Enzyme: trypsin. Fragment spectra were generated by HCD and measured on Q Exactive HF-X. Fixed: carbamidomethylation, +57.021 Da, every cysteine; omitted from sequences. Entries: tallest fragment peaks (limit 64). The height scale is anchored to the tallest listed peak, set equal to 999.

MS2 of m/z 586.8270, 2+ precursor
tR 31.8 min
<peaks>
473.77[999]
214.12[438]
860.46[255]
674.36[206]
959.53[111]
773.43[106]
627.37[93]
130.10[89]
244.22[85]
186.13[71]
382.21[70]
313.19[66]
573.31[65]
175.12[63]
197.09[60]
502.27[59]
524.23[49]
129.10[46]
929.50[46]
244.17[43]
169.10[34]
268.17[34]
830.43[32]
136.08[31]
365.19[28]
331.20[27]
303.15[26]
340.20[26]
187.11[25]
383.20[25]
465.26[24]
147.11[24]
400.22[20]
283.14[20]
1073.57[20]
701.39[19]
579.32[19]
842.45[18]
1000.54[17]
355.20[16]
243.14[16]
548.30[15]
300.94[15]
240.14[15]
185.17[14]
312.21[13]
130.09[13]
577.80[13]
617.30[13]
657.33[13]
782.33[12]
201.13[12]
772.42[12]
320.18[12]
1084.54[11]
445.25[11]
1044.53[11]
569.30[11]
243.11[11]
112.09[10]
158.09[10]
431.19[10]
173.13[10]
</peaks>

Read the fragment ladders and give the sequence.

Precursor record: m/z 586.8270 | charge 2+ | neutral mass 1171.639 Da.

y ions read from the C-terminal end; the starting point is water plus a proton (19.018):
y1 147.11: +128.09 = K
y2 244.17: +97.06 = P
y3 331.20: +87.03 = S
y4 445.25: +114.05 = N
y5 502.27: +57.02 = G
y6 573.31: +71.04 = A
y7 674.36: +101.05 = T
y8 773.43: +99.07 = V
y9 860.46: +87.03 = S
y10 959.53: +99.07 = V
y11 1073.57: +114.04 = N
Between the last y ion and the whole peptide (MH+): 99.08 = V

b series read N-terminus first; origin at a proton (1.007):
b2 214.12: +213.11 = a gap (could be G + R, or N + V, in either order)
b3 313.19: +99.07 = V
b4 400.22: +87.03 = S
b ion 842.45: +442.23 = a gap, not read here
Final b -> MH+ less water: 312.19 = possibly R + R

So the match is VNVSVTAGNSPK, and its mass works out to 1171.620 Da.

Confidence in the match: firm
Assigned peaks:
147.11 → y1
244.17 → y2
331.20 → y3
445.25 → y4
502.27 → y5
573.31 → y6
674.36 → y7
773.43 → y8
860.46 → y9
959.53 → y10
1073.57 → y11
214.12 → b2
313.19 → b3
400.22 → b4
842.45 → b9
129.10 → y1-H2O
130.09 → y1-NH3
657.33 → y7-NH3
197.09 → b2-NH3
382.21 → b4-H2O
383.20 → b4-NH3
186.13 → a2
169.10 → int VS-H2O
173.13 → int VT-CO
187.11 → int VS
201.13 → int VT
243.11 → int AGN